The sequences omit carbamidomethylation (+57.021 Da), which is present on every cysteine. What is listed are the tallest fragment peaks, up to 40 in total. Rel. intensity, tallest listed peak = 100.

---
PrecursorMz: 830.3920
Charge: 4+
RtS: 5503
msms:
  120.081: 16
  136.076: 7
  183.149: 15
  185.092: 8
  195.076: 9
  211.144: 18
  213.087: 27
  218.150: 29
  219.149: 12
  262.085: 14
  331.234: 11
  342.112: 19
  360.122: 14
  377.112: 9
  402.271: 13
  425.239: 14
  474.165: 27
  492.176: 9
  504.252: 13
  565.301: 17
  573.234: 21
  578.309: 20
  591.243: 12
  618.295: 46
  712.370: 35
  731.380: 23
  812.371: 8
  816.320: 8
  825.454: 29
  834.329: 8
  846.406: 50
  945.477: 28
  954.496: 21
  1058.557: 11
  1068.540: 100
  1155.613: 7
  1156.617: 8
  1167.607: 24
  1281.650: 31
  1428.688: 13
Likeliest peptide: FVDGGMFATELEYM[Oxidation]RDPSTPLVDLNSNQR
Posterior probability: 0.45
Also possible: FVDGGM[Oxidation]FATELEYMRDPSTPLVDLNSNQR (prob. 0.45)
Protein: Phosphoinositide 3-kinase regulatory subunit 4 (PIK3R4, Q99570)
Observed mass: 3317.539 Da
Peaks accounted for (best match): {"120.081": "F immonium", "136.076": "Y immonium", "219.149": "a2+", "425.239": "internal PLVD", "504.252": "y4+", "578.309": "y10++", "618.295": "y5+", "731.380": "y6+", "846.406": "y7+", "945.477": "y8+", "1058.557": "y9+", "1155.613": "y10+", "1156.617": "y10+ M+1"}

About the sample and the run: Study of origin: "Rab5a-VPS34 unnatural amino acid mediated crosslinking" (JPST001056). The sample originates from Homo sapiens. Protease for the digest: trypsin. The instrument was Orbitrap Fusion Lumos.